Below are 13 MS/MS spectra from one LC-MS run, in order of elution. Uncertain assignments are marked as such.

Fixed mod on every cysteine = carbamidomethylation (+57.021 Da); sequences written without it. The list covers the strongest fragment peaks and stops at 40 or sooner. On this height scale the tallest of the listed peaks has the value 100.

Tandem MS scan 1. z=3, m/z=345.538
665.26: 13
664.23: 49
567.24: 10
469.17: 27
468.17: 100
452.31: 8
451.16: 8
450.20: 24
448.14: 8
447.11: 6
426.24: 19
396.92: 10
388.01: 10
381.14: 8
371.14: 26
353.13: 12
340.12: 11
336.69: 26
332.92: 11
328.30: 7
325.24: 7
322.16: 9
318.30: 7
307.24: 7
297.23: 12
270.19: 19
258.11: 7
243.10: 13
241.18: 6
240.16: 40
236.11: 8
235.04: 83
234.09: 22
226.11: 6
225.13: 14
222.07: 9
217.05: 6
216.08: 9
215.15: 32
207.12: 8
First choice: LEKPVPHSK
Chance of being right: 0.99
Modifications: none
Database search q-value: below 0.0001
Protein's organism: Bacillus subtilis
Explained peaks: 215.15 (a2); 234.09 (y2); 235.04 (y4++ or b4++); 243.10 (b2); 332.92 (b6++ or y6++); 353.13 (b3-H2O or y3-H2O); 371.14 (y3 or b3); 396.92 (y7++); 450.20 (b4-H2O or y4-H2O); 468.17 (y4 or b4); 567.24 (y5 or b5); 664.23 (y6 or b6)

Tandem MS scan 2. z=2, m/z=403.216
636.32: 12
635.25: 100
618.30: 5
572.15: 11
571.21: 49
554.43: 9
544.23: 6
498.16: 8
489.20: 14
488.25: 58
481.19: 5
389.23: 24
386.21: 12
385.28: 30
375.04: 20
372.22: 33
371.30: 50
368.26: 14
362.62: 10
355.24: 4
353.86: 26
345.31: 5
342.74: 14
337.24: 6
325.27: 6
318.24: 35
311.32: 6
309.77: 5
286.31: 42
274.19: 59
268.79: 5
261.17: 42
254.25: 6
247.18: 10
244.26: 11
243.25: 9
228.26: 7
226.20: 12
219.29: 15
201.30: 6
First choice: GLM(ox)VQNK
Chance of being right: 0.99
Modifications: oxidation on M3
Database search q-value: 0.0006
Protein's organism: Bacillus subtilis
Explained peaks: 243.25 (y2-H2O); 261.17 (y2); 318.24 (b3 or y5++); 371.30 (y3-H2O); 389.23 (y3); 488.25 (y4); 489.20 (y4 13C); 618.30 (y5-NH3); 635.25 (y5); 636.32 (y5 13C)

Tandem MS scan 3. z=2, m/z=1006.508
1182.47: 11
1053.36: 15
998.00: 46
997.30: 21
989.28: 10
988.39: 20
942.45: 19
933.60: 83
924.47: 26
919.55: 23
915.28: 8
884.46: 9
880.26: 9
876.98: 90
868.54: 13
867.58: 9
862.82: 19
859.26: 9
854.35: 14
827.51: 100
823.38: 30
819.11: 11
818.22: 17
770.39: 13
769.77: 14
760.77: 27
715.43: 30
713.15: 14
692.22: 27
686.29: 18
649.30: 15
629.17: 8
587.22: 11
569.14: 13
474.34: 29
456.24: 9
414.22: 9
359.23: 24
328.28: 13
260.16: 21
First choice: AADRNTGHTEEDKLDVLK
Chance of being right: 0.99
Modifications: none
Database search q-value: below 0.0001
Protein's organism: Bacillus subtilis
Explained peaks: 260.16 (y2); 359.23 (y3); 414.22 (b4); 456.24 (y4-H2O); 474.34 (y4); 587.22 (y5); 629.17 (b6); 649.30 (b12++); 686.29 (b7); 715.43 (y6); 823.38 (b8); 827.51 (b15++); 876.98 (b16++); 924.47 (b9); 933.60 (b17++); 942.45 (y8-NH3); 997.30 (precursor-H2O++); 1053.36 (b10); 1182.47 (b11)

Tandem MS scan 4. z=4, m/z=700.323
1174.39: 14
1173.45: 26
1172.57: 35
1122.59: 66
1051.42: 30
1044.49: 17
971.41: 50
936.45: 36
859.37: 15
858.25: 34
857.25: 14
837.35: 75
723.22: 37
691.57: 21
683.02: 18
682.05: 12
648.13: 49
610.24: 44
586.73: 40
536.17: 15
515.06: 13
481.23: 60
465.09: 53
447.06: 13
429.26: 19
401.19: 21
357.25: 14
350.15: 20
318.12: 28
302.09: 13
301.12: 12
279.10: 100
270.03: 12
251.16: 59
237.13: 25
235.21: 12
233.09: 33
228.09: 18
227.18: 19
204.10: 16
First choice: YTEDTTFPEGDLRNEQEHFKGER
Chance of being right: 0.60
Not ruled out: other 0.40
Explained peaks: 237.13 (a2); 515.06 (y12+++); 610.24 (b5); 858.25 (y14++ or b7); 971.41 (y16++); 1044.49 (y17++)

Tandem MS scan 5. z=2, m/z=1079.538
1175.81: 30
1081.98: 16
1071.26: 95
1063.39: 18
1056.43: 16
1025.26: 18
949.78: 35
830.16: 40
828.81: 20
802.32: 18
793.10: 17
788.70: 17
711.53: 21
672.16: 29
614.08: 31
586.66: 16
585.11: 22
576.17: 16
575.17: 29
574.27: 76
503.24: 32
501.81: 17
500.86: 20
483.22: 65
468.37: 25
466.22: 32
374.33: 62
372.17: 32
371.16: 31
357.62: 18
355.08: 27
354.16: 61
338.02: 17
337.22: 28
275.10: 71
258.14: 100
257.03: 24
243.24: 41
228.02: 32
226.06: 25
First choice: ENQELQNKTEQLEAEVQK
Chance of being right: 0.90
Modifications: none
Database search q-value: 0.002
Protein's organism: Bacillus subtilis
Explained peaks: 226.06 (b2-H2O); 257.03 (y2-H2O); 258.14 (y2-NH3); 275.10 (y2); 354.16 (b3-H2O); 372.17 (b3); 374.33 (y3); 483.22 (b4-H2O); 503.24 (y4); 574.27 (y5); 575.17 (y5 13C); 793.10 (b13++); 1056.43 (y9-NH3)

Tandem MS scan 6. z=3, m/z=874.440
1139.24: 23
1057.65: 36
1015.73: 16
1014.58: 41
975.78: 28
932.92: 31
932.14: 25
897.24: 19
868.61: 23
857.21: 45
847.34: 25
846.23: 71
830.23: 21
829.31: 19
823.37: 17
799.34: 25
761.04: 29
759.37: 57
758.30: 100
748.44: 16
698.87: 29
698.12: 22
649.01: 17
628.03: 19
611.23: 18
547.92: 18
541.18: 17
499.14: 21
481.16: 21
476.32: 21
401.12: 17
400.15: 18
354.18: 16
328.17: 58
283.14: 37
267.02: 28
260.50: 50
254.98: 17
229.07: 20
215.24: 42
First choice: LTMYYSHEDRVVIGGAAPGQSELK
Chance of being right: 0.90
Modifications: none
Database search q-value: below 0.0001
Protein's organism: Bacillus subtilis
Explained peaks: 215.24 (b2); 328.17 (b3-H2O); 476.32 (y4); 649.01 (b10++); 758.30 (y7); 799.34 (y16++); 868.61 (precursor-H2O+++); 897.24 (b16++); 932.14 (y18++); 932.92 (b17++); 975.78 (y19++); 1014.58 (y11); 1015.73 (y11 13C)

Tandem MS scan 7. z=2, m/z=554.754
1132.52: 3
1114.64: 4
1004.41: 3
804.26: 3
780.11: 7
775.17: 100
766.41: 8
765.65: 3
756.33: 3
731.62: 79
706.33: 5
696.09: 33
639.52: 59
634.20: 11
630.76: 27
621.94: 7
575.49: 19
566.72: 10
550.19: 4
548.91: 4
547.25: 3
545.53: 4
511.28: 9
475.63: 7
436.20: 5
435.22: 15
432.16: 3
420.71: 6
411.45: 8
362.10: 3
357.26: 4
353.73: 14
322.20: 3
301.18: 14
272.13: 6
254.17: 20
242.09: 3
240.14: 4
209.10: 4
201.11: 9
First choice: (pyro)-QYSLSDMPGK
Chance of being right: 0.90
Modifications: cyclisation to pyroglutamate on the N-terminus
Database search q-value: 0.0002
Protein's organism: Bacillus subtilis
Explained peaks: 301.18 (y3); 362.10 (b3); 432.16 (y4); 547.25 (y5); 634.20 (y6)

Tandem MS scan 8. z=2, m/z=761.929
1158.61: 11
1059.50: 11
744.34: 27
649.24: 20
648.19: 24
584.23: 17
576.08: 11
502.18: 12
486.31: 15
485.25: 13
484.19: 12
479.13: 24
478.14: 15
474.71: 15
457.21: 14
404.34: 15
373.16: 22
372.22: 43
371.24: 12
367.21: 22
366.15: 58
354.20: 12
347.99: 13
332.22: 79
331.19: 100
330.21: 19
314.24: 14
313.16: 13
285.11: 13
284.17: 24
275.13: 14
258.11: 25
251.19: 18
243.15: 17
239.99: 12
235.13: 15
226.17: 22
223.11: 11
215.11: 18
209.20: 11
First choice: DLHVEIEGKEILK
Chance of being right: 0.90
Modifications: none
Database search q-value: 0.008
Protein's organism: Bacillus subtilis
Explained peaks: 243.15 (y2-NH3); 347.99 (b3-H2O); 354.20 (b6++); 366.15 (b3); 485.25 (y4-NH3); 502.18 (y4); 576.08 (b10++ or b5-H2O); 648.19 (y11++)

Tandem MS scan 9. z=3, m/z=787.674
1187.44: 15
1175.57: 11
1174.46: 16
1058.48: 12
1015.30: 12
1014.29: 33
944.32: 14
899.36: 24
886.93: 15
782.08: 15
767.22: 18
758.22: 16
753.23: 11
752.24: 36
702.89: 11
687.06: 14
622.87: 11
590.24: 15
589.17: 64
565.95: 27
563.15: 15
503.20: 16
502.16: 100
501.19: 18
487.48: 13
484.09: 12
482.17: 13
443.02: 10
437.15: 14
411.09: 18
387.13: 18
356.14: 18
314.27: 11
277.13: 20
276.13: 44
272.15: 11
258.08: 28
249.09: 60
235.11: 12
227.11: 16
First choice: IYCLHAWNECDFYSPEEK
Chance of being right: 0.99
Modifications: only the fixed ones
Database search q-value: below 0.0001
Protein's organism: Bacillus subtilis
Explained peaks: 249.09 (a2); 258.08 (y2-H2O); 276.13 (y2); 387.13 (y3-H2O); 437.15 (b3); 484.09 (y4-H2O); 502.16 (y4); 503.20 (y4 13C); 589.17 (y5); 590.24 (y5 13C); 687.06 (b5); 752.24 (y6); 753.23 (y6 13C); 758.22 (b6); 886.93 (b13++); 899.36 (y7); 944.32 (b7); 1014.29 (y8); 1015.30 (y8 13C); 1058.48 (b8); 1174.46 (y9); 1175.57 (y9 13C); 1187.44 (b9)

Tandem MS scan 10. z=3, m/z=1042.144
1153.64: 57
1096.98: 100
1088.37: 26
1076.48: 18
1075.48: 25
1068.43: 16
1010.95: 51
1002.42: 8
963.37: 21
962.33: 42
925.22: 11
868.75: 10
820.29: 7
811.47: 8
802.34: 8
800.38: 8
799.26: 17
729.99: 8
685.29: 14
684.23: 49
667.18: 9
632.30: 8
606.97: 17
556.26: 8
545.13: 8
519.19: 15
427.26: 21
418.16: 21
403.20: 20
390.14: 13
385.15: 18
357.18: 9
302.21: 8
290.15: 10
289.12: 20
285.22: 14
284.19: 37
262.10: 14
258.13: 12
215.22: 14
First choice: STLTCQEIGDGNLNYVFHIYDQEHDR
Chance of being right: 0.99
Modifications: only the fixed ones
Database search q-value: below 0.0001
Protein's organism: Bacillus subtilis
Explained peaks: 284.19 (b3-H2O); 290.15 (y2); 302.21 (b3); 385.15 (b4-H2O); 403.20 (b4); 427.26 (y3); 545.13 (b5-H2O); 556.26 (y4); 606.97 (y9++); 667.18 (y5-NH3); 684.23 (y5); 685.29 (y5 13C); 729.99 (y11++); 799.26 (y6); 800.38 (y6 13C); 802.34 (b7-H2O); 811.47 (y12++); 820.29 (b7); 868.75 (y13++); 925.22 (y14++); 962.33 (y7); 963.37 (y7 13C); 1002.42 (y16-NH3++); 1010.95 (y16++); 1068.43 (y17++); 1075.48 (y8); 1076.48 (y8 13C); 1096.98 (y18++)

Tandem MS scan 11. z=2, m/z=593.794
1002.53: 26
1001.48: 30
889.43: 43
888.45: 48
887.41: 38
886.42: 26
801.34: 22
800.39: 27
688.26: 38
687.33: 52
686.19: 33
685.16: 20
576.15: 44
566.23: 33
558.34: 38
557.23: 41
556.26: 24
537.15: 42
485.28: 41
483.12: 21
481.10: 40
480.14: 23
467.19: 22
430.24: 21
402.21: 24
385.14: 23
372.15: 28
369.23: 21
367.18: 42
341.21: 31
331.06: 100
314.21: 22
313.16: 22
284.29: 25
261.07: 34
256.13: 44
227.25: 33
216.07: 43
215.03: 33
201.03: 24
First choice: ELFM(ox)LFENK
Chance of being right: 0.90
Modifications: oxidation on M4
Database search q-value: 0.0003
Protein's organism: Bacillus subtilis
Explained peaks: 215.03 (a2); 261.07 (y2); 372.15 (b3-H2O or y3-H2O); 537.15 (y4 or b4)

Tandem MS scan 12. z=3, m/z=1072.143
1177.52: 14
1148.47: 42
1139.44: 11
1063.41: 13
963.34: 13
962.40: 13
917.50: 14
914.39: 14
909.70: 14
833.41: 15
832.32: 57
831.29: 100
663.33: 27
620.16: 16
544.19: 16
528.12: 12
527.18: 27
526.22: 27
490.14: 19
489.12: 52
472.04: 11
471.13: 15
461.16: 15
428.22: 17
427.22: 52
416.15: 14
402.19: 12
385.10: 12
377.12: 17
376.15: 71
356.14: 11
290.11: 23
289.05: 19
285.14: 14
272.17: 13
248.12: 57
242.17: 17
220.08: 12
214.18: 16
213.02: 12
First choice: SCQLMMGITMLDQNNNWNTMPAHVHDR
Chance of being right: 0.99
Modifications: only the fixed ones
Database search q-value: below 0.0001
Protein's organism: Bacillus subtilis
Explained peaks: 214.18 (y3++); 220.08 (a2); 248.12 (b2); 272.17 (y2-H2O); 290.11 (y2); 376.15 (b3); 377.12 (b3 13C); 416.15 (y7++); 427.22 (y3); 428.22 (y3 13C); 461.16 (a4 or b8++); 471.13 (b4-H2O); 489.12 (b4); 490.14 (b4 13C); 526.22 (y4); 620.16 (b5); 663.33 (y5); 831.29 (y7); 832.32 (y7 13C); 909.70 (y23+++); 917.50 (y15++ or b16-H2O++); 962.40 (y8); 1063.41 (y9); 1177.52 (y10)

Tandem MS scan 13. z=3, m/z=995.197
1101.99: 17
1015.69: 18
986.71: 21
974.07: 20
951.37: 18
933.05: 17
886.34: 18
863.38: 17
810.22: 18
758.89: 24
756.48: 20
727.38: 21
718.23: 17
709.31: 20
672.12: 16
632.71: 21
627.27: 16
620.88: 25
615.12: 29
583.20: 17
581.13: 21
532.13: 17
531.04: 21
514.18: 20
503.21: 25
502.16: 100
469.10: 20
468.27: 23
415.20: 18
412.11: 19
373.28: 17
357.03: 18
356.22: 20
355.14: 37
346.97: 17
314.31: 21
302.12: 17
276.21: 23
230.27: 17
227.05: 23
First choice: ILQLLQTASAGEDMLIGQMELLLPEEK
Chance of being right: 0.90
Modifications: none
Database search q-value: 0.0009
Protein's organism: Bacillus subtilis
Explained peaks: 227.05 (b2); 276.21 (y2); 355.14 (b3); 468.27 (b4); 502.16 (y4); 503.21 (y4 13C); 581.13 (b5); 615.12 (y5); 709.31 (b6); 727.38 (b14-H2O++); 810.22 (b7); 863.38 (b8-H2O); 933.05 (b18-H2O++); 951.37 (b9-NH3)

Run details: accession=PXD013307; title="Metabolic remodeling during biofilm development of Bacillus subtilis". Taxonomy: Bacillus subtilis subsp. subtilis NCIB 3610 = ATCC 6051 = DSM 10. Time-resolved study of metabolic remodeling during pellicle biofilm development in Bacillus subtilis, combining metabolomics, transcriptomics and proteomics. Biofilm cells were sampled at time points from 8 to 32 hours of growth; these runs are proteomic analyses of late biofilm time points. Sample conditions: strain: NCIB 3610; material: pellicle biofilm cells; time: 32 h. Enzymatic digestion was performed using trypsin. Fragmentation = HCD. Low-resolution MS/MS; allow 0.5 m/z on fragment masses.